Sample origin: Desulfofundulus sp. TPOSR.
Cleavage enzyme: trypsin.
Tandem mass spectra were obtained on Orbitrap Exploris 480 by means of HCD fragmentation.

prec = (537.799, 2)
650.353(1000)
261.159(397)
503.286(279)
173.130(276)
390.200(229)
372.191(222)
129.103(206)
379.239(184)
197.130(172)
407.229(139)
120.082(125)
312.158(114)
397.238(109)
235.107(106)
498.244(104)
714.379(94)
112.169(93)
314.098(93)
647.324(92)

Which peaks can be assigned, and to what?
261.16 = y2 +NK; 390.20 = y3 +E; 503.29 = y4 +L; 650.35 = y5 +F; 312.16 = b3 +[Gln->pyro-Glu]-QIS; 129.10 = y1-H2O; 372.19 = y3-H2O; 407.23 = b4-H2O; 197.13 = a2; 120.08 = imm(F)

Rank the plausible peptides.
[Gln->pyro-Glu]-QISIFLENK
Estimated confidence: confident, 99%